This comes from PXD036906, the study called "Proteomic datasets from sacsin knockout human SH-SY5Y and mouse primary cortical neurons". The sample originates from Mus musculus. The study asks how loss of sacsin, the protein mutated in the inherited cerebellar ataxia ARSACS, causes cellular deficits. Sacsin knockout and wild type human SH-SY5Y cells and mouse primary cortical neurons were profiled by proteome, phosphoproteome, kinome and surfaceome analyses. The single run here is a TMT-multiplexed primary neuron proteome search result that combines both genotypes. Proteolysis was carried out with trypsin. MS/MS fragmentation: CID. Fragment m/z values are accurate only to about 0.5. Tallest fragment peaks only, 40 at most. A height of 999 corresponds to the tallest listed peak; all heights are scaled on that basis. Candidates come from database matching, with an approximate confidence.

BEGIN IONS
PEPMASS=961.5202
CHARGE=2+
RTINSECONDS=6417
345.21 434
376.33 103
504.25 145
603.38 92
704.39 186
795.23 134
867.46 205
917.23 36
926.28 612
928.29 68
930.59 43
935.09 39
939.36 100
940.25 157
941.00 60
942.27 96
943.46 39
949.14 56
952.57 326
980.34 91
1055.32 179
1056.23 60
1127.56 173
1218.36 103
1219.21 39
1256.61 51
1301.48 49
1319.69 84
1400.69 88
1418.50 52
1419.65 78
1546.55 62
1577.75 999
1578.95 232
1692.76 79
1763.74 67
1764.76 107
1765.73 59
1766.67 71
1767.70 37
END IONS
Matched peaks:
376.33 y(1)
504.25 y(2)
603.38 y(3)
704.39 y(4)
867.46 y(5)
980.34 y(6)
1127.56 y(7)
1256.61 y(8)
1419.65 y(9)
1577.75 y(11)
345.21 b(1)
795.23 b(5)
942.27 b(6)
1055.32 b(7)
1218.36 b(8)
1319.69 b(9)
1418.50 b(10)
1546.55 b(11)
1301.48 b(9)-18
1400.69 b(10)-18
952.57 parent-18^2
943.46 b(6) isotope
1056.23 b(7) isotope
1219.21 b(8) isotope
Suggested sequence: [TMT6plex]-N[Deamidated]GTYEFLYTVQK[TMT6plex] 0.98
Mods: a TMT 6/10/11-plex tag on the N-terminus, deamidation on N1 and a TMT 6/10/11-plex tag on K12; Molecular formula: C84[13C]8H138N16[15N]2O26; Mass error: +1.0 ppm